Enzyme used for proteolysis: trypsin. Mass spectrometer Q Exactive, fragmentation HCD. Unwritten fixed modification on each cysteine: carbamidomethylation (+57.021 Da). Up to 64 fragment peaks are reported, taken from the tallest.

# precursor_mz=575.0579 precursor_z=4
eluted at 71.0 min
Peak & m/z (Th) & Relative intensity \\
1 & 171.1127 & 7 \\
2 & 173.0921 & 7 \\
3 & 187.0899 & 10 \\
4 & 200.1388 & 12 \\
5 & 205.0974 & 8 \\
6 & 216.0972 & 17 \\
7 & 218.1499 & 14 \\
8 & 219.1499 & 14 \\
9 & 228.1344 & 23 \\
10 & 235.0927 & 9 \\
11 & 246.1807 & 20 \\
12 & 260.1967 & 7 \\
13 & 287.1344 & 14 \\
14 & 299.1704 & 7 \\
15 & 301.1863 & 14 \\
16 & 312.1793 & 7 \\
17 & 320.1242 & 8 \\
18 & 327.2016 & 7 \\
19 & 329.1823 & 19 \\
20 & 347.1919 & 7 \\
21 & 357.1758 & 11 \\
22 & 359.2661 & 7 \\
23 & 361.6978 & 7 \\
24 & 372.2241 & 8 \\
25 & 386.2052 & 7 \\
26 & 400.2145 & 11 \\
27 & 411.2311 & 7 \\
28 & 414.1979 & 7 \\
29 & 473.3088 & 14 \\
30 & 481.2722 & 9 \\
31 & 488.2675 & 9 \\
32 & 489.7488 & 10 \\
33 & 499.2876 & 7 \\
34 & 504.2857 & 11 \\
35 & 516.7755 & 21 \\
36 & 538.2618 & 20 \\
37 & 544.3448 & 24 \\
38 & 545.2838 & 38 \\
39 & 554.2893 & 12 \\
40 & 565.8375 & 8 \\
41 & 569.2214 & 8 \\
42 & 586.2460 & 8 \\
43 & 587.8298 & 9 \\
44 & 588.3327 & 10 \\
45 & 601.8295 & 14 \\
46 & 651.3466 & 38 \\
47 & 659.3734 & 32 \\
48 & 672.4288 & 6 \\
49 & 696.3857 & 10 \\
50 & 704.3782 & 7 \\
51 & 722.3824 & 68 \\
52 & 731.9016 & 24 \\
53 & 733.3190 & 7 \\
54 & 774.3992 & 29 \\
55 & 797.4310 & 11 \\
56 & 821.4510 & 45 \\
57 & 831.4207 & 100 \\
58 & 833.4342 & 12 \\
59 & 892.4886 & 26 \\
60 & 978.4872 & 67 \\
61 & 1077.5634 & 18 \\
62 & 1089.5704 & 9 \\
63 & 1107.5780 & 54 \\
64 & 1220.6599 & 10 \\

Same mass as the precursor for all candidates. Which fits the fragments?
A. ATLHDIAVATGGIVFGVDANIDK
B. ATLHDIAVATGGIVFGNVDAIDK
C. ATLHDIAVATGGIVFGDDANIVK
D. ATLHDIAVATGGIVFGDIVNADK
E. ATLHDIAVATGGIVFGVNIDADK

C, ATLHDIAVATGGIVFGDDANIVK. Looking at matched b and y ions, we get 16 for A, 16 for B, 21 for C, 17 for D and 16 for E.

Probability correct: 99%
Fragment assignments: 246.1807 = y_2; 359.2661 = y_3; 473.3088 = y_4; 544.3448 = y_5; 659.3734 = y_6; 774.3992 = y_7; 831.4207 = y_8; 978.4872 = y_9; 489.7488 = y_9(2+); 1077.5634 = y_10; 173.0921 = b_2; 538.2618 = b_5; 651.3466 = b_6; 722.3824 = b_7; 361.6978 = b_7(2+); 821.4510 = b_8; 411.2311 = b_8(2+); 892.4886 = b_9; 1107.5780 = b_12; 554.2893 = b_12(2+); 1220.6599 = b_13; 704.3782 = b_7-H2O; 488.2675 = b_10-H2O(2+); 516.7755 = b_11-H2O(2+); 1089.5704 = b_12-H2O; 545.2838 = b_12-H2O(2+); 601.8295 = b_13-H2O(2+); 171.1127 = internal-AV; 200.1388 = internal-NI-CO; 205.0974 = internal-FG; 216.0972 = internal-TGG; 228.1344 = internal-NI; 287.1344 = internal-ATGG; 299.1704 = internal-ANI; 320.1242 = internal-FGD; 327.2016 = internal-NIV; 329.1823 = internal-VATG; 414.1979 = internal-DANI